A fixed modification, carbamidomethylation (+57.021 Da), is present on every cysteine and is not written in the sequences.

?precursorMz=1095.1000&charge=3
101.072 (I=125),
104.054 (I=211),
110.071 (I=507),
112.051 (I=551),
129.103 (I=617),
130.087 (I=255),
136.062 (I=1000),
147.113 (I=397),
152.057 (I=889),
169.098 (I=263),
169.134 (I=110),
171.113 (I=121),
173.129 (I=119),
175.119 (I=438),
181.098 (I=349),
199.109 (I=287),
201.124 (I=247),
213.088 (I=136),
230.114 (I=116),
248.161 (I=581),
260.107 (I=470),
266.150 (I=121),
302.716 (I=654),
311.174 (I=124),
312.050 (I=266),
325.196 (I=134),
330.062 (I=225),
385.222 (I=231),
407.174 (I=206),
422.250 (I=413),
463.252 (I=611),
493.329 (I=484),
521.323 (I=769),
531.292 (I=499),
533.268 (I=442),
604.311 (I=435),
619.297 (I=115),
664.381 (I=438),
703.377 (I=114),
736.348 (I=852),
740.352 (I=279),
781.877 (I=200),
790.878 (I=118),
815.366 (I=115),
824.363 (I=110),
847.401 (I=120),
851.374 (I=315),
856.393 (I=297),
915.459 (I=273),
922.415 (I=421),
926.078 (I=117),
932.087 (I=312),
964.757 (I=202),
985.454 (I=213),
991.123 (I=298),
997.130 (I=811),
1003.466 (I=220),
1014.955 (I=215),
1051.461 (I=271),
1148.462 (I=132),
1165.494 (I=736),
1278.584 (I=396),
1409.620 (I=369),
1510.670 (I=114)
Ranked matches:
- VPS(ph)RVPS(ph)S(ph)VGEEGDHTMINEADGSESQTK - 0.90
Mods: phosphorylation on S3, phosphorylation on S7 and phosphorylation on S8
Molecular formula: C123H202N37O60P3S
Calculated mass: 3282.2826 Da
Backbone bonds with an ion: 13 of 28
Species: Neurospora crassa
Observed mass: 3282.278 Da
Peak labels:
m/z 101.072: Q immonium
m/z 104.054: M immonium
m/z 110.071: H immonium
m/z 129.103: y1-H2O+
m/z 130.087: y1-NH3+
m/z 147.113: y1+
m/z 169.134: a2+
m/z 248.161: y2+
m/z 266.150: b3-H3PO4+
m/z 422.250: b4-H3PO4+
m/z 463.252: y4+
m/z 521.323: b5-H3PO4+
m/z 619.297: b5+
m/z 736.348: y7+
m/z 815.366: y15-H2O++
m/z 824.363: y15++
m/z 851.374: y8+
m/z 922.415: y9+
m/z 1051.461: y10+
m/z 1148.462: y11-NH3+
m/z 1165.494: y11+
m/z 1278.584: y12+
m/z 1409.620: y13+
m/z 1510.670: y14+

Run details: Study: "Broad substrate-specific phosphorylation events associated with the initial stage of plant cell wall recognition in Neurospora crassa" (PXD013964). The analysed material came from Neurospora crassa. Sample details: strain: FGSC 2489; genotype: wild type; medium: Vogel's salts, pre-grown on 2% sucrose; treatment: D-galacturonic acid + L-rhamnose; dose: 1 mM each; time: 2 minute; extract: IMAC phosphopeptide enrichment. The peptides come from proteins digested with trypsin. Which instrument? Q Exactive.